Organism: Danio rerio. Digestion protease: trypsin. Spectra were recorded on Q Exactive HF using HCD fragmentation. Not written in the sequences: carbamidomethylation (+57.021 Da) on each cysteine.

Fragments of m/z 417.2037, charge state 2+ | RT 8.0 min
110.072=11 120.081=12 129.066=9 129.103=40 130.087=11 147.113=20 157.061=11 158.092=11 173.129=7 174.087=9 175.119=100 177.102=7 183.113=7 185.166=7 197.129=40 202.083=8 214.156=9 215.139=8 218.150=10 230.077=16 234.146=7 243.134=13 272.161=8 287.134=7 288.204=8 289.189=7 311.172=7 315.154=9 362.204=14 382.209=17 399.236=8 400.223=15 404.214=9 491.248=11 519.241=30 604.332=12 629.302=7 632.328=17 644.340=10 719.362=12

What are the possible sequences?
NSLDDAAK 0.99

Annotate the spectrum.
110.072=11[?] 120.081=12[?] 129.066=9[?] 129.103=40[y1-H2O] 130.087=11[y1-NH3] 147.113=20[y1] 157.061=11[?] 158.092=11[?] 173.129=7[?] 174.087=9[a2] 175.119=100[?] 177.102=7[?] 183.113=7[?] 185.166=7[?] 197.129=40[?] 202.083=8[b2] 214.156=9[?] 215.139=8[?] 218.150=10[y2] 230.077=16[?] 234.146=7[?] 243.134=13[?] 272.161=8[y3-NH3] 287.134=7[?] 288.204=8[?] 289.189=7[y3] 311.172=7[?] 315.154=9[?] 362.204=14[?] 382.209=17[?] 399.236=8[?] 400.223=15[?] 404.214=9[y4] 491.248=11[?] 519.241=30[y5] 604.332=12[?] 629.302=7[?] 632.328=17[y6] 644.340=10[?] 719.362=12[y7]

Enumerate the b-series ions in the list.
b2.